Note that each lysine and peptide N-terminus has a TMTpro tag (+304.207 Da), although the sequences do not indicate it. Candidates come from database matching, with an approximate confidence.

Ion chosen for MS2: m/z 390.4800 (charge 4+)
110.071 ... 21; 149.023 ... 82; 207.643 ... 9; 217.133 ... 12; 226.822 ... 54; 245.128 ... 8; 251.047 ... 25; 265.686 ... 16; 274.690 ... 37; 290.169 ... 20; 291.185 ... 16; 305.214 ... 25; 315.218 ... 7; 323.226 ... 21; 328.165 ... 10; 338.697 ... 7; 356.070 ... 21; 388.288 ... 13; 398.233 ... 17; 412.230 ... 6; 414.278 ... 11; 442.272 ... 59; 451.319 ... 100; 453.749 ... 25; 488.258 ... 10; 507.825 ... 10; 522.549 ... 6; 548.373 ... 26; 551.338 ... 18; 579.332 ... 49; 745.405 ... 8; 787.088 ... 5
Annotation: 451.319 [y1 +K], 548.373 [y2 +P], 274.690 [y2^2+], 442.272 [b1 +H], 579.332 [b2 +H], 290.169 [b2^2+], 338.697 [b3^2+ +P], 412.230 [b4^2+ +F], 453.749 [b5-H2O^2+], 414.278 [a1], 551.338 [a2], 217.133 [int(PF-CO)], 245.128 [int(PF)], 110.071 [imm(H)], 305.214 [whole tag]
Match: HHPFTSPK
Posterior probability: 0.99
Lower-ranked matches: -
Theoretical neutral mass: 1557.8913 Da; From protein: Aspartate--tRNA(Asp/Asn) ligase (aspS, Q6MI59); Residues: 489-496; Order not fixed by the main ion series: T5-S6

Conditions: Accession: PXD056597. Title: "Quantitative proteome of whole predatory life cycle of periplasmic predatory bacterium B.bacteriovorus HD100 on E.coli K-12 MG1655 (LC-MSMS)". This one is from Bdellovibrio bacteriovorus HD100. Recorded for this sample: strain: HD100 and K-12 MG1655; material: cell pellet; genotype: wild type; medium: Ca/HEPES buffer. Enzymatic digestion was performed using trypsin. Instrument for these spectra: Orbitrap Fusion Lumos.